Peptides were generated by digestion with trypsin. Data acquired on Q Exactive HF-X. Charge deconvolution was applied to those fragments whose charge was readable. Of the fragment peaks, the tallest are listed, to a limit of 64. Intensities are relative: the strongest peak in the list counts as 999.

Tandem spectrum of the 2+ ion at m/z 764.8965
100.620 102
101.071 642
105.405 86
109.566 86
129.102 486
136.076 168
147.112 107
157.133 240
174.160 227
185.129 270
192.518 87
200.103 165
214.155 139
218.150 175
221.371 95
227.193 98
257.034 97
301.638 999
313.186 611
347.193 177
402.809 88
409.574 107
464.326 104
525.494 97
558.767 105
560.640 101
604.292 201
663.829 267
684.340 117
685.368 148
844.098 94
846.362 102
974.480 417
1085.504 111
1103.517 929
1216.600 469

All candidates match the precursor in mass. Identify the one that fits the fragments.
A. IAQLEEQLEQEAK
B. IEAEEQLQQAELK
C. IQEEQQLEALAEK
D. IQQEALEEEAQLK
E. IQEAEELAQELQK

Option A, IAQLEEQLEQEAK.

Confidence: confident
Peaks accounted for: 1103.52 [y9]; 101.07 [imm Q]; 313.19 [b3]; 129.10 [y1-H2O]; 1216.60 [y10]; 974.48 [y8]; 185.13 [b2]; 663.83 [y11-H2O++]; 157.13 [a2]; 604.29 [y5]; 347.19 [y3]; 218.15 [y2]; 200.10 [int. AQ]; 1085.50 [y9-H2O]; 147.11 [y1]